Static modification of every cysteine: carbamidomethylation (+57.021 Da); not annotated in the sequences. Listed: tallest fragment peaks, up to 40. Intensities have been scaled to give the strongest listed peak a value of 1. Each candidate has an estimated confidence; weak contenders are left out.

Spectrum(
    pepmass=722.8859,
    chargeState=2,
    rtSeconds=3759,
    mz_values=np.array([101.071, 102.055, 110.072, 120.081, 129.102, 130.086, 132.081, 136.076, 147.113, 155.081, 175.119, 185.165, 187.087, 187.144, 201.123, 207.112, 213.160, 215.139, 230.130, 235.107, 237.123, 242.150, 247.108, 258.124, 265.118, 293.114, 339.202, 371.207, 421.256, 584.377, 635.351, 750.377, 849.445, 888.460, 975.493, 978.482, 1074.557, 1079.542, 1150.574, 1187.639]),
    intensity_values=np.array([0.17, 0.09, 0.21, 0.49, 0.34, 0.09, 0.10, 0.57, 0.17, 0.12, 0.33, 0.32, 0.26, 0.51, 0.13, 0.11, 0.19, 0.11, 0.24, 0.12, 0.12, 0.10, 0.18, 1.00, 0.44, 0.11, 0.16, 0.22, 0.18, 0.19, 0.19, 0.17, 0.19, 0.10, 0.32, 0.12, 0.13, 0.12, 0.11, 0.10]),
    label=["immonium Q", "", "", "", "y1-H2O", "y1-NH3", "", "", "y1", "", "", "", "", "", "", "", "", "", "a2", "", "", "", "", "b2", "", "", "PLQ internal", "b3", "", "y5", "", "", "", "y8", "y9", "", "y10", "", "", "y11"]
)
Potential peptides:
1. AWLVSSGCPLQVK: 99%
Chemical formula: C65H105N17O18S
Monoisotopic mass: 1443.7544 Da
Matched intensity: 36%
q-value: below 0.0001
Protein match: SURP and G-patch domain-containing protein 2 (SUGP2, Q8IX01)
Taxon: Homo sapiens
Neutral mass: 1443.757 Da

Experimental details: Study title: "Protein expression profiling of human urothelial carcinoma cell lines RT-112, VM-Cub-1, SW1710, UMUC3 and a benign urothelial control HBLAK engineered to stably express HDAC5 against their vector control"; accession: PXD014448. The specimen is from Homo sapiens. Sample conditions: strain: UM-UC-3; material: cultured cells; genotype: empty vector control; health: urothelial carcinoma; medium: DMEM GlutaMAX with 10% fetal calf serum. The peptides result from digestion with trypsin. Acquired on Q Exactive with HCD.